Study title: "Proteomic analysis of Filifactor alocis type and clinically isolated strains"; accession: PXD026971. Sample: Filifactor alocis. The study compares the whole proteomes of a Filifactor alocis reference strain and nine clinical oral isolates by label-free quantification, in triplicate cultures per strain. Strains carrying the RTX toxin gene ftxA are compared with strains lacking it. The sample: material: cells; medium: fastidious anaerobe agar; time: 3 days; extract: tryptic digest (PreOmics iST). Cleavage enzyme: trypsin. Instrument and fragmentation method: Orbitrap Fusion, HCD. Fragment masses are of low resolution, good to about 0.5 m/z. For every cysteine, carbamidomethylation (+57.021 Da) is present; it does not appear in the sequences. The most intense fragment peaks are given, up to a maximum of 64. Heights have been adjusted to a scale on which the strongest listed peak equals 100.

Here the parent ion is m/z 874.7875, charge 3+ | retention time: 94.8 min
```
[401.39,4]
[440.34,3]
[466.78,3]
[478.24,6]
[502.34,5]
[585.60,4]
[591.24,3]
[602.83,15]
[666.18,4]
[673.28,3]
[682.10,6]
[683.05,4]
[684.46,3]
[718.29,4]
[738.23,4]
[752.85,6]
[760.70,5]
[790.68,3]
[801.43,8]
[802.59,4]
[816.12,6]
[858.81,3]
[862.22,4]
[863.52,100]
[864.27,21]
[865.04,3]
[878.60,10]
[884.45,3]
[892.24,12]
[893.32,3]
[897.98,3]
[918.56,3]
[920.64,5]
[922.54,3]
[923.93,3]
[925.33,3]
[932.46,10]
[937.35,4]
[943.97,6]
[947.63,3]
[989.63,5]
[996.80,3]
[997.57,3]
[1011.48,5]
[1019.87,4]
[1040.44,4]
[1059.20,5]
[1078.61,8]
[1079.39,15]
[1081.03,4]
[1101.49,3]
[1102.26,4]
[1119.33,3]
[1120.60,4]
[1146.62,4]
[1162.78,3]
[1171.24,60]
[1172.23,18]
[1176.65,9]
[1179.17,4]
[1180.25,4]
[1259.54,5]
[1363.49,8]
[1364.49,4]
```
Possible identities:
* IHNIPLIMVDIPFSNTVDTPEEK (confidence 90%)
Modifications: none
Elemental formula: C118H188N28O37S
Precursor mass error: -0.2 ppm
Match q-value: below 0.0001
Protein match: R-phenyllactate dehydratase, medium subunit (fldB, D6GTN5)
Protein's organism: Filifactor alocis
What each peak is:
718.29,y6
1119.33,y10
1363.49,y12 +PF
478.24,b4
801.43,b7 +PLI
932.46,b8 +M
1146.62,b10 +VD
1259.54,b11 +I
802.59,b7+i
1364.49,y12+i